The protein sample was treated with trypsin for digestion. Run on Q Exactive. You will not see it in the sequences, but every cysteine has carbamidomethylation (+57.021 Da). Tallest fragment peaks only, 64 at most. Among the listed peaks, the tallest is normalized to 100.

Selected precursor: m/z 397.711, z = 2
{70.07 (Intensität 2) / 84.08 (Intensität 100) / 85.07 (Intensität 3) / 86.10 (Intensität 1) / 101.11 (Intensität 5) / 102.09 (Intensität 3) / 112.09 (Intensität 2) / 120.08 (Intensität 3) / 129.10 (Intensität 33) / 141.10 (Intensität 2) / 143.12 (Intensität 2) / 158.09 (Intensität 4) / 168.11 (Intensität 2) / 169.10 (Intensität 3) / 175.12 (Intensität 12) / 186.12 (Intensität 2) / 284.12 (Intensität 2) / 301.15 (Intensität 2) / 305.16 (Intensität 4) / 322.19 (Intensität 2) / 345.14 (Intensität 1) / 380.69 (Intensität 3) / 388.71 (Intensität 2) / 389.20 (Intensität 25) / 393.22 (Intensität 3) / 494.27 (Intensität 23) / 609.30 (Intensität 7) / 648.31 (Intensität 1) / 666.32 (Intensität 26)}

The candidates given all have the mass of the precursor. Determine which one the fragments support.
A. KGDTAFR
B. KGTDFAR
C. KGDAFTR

(A)
Compare the matched b and y ions: 8 for A, 5 for B and 6 for C.

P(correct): 99%
Fragment ions:
175.12 → y1 +R
322.19 → y2 +F
393.22 → y3 +A
494.27 → y4 +T
609.30 → y5 +D
666.32 → y6 +G
186.12 → b2 +KG
301.15 → b3 +D
158.09 → y1-NH3
305.16 → y2-NH3
648.31 → y6-H2O
168.11 → b2-H2O
169.10 → b2-NH3
284.12 → b3-NH3
101.11 → a1
388.71 → precursor-H2O++
389.20 → precursor-NH3++
345.14 → int(GDTA)
84.08 → Imm-K-NH3
112.09 → Imm-R-NH3
120.08 → Imm-F